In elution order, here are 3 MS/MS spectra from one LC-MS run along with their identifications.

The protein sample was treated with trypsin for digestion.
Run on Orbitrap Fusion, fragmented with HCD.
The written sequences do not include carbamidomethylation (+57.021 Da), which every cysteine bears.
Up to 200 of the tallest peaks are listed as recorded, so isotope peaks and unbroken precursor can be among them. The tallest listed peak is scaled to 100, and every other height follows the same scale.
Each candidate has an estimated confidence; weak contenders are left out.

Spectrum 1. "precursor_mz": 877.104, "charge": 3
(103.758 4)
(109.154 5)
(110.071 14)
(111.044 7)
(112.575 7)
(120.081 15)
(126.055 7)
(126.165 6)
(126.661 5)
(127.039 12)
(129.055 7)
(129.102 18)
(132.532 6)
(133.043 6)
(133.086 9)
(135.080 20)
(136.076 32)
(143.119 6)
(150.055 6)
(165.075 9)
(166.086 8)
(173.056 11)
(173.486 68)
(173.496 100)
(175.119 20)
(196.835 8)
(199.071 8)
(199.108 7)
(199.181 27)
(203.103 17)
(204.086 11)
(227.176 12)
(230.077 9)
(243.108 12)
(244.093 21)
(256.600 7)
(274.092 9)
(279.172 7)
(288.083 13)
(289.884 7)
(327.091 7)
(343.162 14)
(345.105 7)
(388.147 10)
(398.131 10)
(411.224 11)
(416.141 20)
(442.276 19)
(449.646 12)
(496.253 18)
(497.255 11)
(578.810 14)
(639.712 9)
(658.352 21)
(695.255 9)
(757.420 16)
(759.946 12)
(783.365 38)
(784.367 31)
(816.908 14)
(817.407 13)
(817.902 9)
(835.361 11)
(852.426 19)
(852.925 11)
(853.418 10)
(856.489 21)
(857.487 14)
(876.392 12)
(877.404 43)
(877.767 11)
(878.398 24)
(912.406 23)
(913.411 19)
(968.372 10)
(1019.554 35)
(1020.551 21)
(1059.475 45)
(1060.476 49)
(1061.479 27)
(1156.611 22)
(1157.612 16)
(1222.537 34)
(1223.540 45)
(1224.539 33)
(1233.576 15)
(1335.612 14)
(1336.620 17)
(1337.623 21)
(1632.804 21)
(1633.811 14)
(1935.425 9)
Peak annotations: immonium H at 110.071 | immonium Y at 136.076 | y1 at 175.119 | a2 at 199.181 | b2 at 227.176 | internal-LDN at 343.162 | y4 at 442.276 | y10++ at 578.810 | y6 at 658.352 | y7 at 757.420 | y14++ at 816.908 | y14++ M+1 at 817.407 | y14++ M+2 at 817.902 | y15++ at 852.426 | y15++ M+1 at 852.925 | y8 at 856.489 | y8 M+1 at 857.487 | y9 at 1019.554 | y9 M+1 at 1020.551 | y10 at 1156.611 | y10 M+1 at 1157.612 | y14 at 1632.804 | y14 M+1 at 1633.811
What it could be:
1) LLDNLNQDAPDTYHYVVSEPLGR 0.90
Calculated mass: 2628.2820 Da
Matched intensity: 26%
Precursor neutral mass: 2628.290 Da
Apparently also in the isolation window: GDDGALYFEGTEGTYR (2+), giving b2 at 173.056 | b3 at 288.083 | b4 at 345.105 | b5 at 416.141 | y4 at 496.253 | y7 at 783.365 | y8 at 912.406 | y9 at 1059.475 | y10 at 1222.537

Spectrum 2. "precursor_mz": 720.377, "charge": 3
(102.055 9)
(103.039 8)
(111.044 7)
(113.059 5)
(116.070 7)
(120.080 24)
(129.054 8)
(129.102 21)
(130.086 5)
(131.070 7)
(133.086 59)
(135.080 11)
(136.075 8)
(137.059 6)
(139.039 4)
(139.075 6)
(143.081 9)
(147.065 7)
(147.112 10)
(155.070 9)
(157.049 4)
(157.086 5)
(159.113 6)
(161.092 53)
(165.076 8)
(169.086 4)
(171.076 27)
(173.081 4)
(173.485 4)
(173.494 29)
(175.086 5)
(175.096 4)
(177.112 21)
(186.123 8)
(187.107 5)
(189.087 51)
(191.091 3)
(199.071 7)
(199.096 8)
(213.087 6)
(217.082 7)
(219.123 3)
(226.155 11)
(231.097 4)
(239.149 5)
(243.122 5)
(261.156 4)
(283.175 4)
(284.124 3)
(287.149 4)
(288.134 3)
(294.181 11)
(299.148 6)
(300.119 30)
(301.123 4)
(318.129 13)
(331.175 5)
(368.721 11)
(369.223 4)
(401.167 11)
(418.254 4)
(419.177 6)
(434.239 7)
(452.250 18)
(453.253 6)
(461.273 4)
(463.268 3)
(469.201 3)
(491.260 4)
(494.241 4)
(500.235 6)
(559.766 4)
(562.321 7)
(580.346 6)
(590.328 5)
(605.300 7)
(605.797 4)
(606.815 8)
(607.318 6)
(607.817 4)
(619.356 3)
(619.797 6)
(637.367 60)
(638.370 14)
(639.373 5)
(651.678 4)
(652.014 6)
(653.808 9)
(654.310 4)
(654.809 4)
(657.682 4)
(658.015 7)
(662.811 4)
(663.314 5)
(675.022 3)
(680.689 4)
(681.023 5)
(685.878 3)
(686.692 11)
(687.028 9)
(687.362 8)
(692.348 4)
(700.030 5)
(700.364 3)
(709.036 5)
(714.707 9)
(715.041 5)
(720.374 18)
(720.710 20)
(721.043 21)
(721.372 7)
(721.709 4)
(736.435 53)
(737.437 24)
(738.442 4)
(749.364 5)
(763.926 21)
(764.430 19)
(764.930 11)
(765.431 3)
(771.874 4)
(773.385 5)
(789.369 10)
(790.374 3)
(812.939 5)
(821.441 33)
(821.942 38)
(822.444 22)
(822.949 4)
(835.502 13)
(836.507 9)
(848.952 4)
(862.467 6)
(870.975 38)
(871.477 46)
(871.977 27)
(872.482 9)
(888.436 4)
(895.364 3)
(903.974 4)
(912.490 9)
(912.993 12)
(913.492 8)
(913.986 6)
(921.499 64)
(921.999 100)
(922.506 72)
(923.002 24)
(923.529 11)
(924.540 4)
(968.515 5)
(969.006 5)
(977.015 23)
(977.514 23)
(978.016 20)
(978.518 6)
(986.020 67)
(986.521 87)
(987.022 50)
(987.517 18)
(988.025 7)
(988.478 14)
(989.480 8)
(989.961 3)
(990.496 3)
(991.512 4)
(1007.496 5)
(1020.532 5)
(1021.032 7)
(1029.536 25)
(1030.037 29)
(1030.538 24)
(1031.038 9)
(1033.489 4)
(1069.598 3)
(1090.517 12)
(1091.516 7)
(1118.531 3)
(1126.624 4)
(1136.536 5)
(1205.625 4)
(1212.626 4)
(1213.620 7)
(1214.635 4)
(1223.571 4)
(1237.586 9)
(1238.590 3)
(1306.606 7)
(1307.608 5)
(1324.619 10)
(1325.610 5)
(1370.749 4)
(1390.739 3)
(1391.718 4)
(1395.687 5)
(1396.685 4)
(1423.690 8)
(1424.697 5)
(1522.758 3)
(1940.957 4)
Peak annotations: immonium E at 102.055 | immonium F at 120.080 | y1-H2O at 129.102 | y1-NH3 at 130.086 | y1 at 147.112 | internal-SV-CO at 159.113 | a2 at 161.092 | b2-H2O at 171.076 | internal-GK at 186.123 | internal-SV at 187.107 | b2 at 189.087 | internal-SE-H2O at 199.071 | internal-ET-H2O at 213.087 | internal-SE at 217.082 | internal-ET at 231.097 | y2 at 294.181 | b3-H2O at 300.119 | b3-H2O M+1 at 301.123 | b3 at 318.129 | y7++ at 368.721 | y7++ M+1 at 369.223 | b4-H2O at 401.167 | y8++ at 418.254 | b4 at 419.177 | y4-H2O at 434.239 | y4 at 452.250 | y4 M+1 at 453.253 | b5-H2O at 500.235 | y5 at 580.346 | y6-H2O at 619.356 | y6 at 637.367 | y6 M+1 at 638.370 | y6 M+2 at 639.373 | b12-H2O++ at 653.808 | b12-H2O++ M+1 at 654.310 | b12-H2O++ M+2 at 654.809 | y18+++ at 657.682 | y18+++ M+1 at 658.015 | b12++ at 662.811 | b12++ M+1 at 663.314 | y13++ at 685.878 | y19+++ at 686.692 | y19+++ M+1 at 687.028 | y19+++ M+2 at 687.362 | precursor+++ at 720.374 | precursor+++ M+1 at 720.710 | precursor+++ M+2 at 721.043 | precursor+++ M+3 at 721.372 | y7 at 736.435 | y7 M+1 at 737.437 | y7 M+2 at 738.442 | y14++ at 763.926 | y14++ M+1 at 764.430 | y14++ M+2 at 764.930 | y14++ M+3 at 765.431 | b7 at 789.369 | b7 M+1 at 790.374 | y15++ at 821.441 | y15++ M+1 at 821.942 | y15++ M+2 at 822.444 | y15++ M+3 at 822.949 | y8 at 835.502 | y8 M+1 at 836.507 | y16-NH3++ at 862.467 | y16++ at 870.975 | y16++ M+1 at 871.477 | y16++ M+2 at 871.977 | y16++ M+3 at 872.482 | y17-H2O++ at 912.490 | y17-NH3++ at 912.993 | y17-NH3++ M+1 at 913.492 | y17-NH3++ M+2 at 913.986 | y17++ at 921.499 | y17++ M+1 at 921.999 | y17++ M+2 at 922.506 | y17++ M+3 at 923.002 | y18-H2O++ at 977.015 | y18-H2O++ M+1 at 977.514 | y18-H2O++ M+2 at 978.016 | y18-H2O++ M+3 at 978.518 | y18++ at 986.020 | y18++ M+1 at 986.521 | y18++ M+2 at 987.022 | y18++ M+3 at 987.517 | y19-H2O++ at 1020.532 | y19-H2O++ M+1 at 1021.032 | y19++ at 1029.536 | y19++ M+1 at 1030.037 | y19++ M+2 at 1030.538 | y19++ M+3 at 1031.038 | b9 at 1033.489 | y10 at 1069.598 | b10 at 1090.517 | b10 M+1 at 1091.516 | y11 at 1126.624 | b11 at 1237.586 | b11 M+1 at 1238.590 | b12-H2O at 1306.606 | b12-H2O M+1 at 1307.608 | b12 at 1324.619 | y13 at 1370.749 | a13 at 1395.687 | a13 M+1 at 1396.685 | b13 at 1423.690 | b13 M+1 at 1424.697 | b14 at 1522.758
What it could be:
1) TSETVDRPFGFSVVGKGTFK 0.99
Calculated mass: 2158.1059 Da
Matched intensity: 75%
Precursor neutral mass: 2158.109 Da

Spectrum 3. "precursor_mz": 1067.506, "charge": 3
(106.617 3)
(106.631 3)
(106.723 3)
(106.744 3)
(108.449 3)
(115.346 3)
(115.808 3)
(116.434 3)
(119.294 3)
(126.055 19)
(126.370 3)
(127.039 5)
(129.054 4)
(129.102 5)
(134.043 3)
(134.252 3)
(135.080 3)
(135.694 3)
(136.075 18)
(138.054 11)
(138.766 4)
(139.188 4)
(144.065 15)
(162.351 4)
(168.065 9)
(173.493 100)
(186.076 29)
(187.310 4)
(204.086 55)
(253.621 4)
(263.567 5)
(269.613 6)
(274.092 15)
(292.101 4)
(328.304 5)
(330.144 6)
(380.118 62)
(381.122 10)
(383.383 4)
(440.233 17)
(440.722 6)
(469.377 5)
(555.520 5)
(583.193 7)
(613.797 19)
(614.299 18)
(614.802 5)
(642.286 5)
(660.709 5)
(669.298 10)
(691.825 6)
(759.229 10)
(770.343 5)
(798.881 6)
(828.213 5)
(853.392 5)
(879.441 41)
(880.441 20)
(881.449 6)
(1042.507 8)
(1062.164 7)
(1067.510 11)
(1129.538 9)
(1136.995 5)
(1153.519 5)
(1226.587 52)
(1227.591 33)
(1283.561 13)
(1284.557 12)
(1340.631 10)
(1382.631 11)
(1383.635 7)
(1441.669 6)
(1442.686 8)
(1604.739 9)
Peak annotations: immonium Y at 136.075 | y3 at 440.233 | y10++ at 613.797 | y10++ M+1 at 614.299 | y10++ M+2 at 614.802 | b11++ at 642.286 | b5 at 669.298 | b12++ at 691.825 | b6 at 770.343 | b14++ at 798.881 | y14++ at 853.392 | y7 at 879.441 | y7 M+1 at 880.441 | y7 M+2 at 881.449 | y8 at 1042.507 | y9 at 1129.538 | y10 at 1226.587 | y10 M+1 at 1227.591 | b11 at 1283.561 | b11 M+1 at 1284.557 | y11 at 1340.631 | b12 at 1382.631 | b12 M+1 at 1383.635 | y12 at 1441.669 | y13 at 1604.739
What it could be:
1) [-17.0265]-QNKWETGNNLDVLTYTNPSYPNLDHQR 0.99
Calculated mass: 3199.4959 Da
Matched intensity: 41%
Precursor neutral mass: 3199.496 Da